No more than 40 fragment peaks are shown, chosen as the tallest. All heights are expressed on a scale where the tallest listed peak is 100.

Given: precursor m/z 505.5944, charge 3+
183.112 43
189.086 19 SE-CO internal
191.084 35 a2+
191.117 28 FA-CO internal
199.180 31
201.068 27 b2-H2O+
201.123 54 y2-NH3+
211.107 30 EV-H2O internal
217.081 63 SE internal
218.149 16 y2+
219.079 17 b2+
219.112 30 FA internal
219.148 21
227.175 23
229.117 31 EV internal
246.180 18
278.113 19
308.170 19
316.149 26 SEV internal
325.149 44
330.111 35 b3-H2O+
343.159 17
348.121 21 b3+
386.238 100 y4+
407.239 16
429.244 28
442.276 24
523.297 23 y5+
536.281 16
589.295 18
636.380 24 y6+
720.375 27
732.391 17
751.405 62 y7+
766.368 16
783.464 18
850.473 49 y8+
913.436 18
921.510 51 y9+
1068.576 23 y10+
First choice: MSEVFAVDIHPAAK
Match confidence: firm, 99%
Elemental formula: C68H107N17O20S; Monoisotopic mass: 1513.7599 Da; Error: +1.0 ppm; Bond coverage: 10 of 13; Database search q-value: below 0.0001; Neutral mass: 1513.761 Da; Order not shown by the fragments: M1-S2, P11-A12, A13-K14

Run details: Species of origin: Chlorobaculum tepidum TLS. The sample: material: whole cell lysate; time: 20 hours post incubation. The proteins were cleaved with trypsin. Fragmentation by HCD.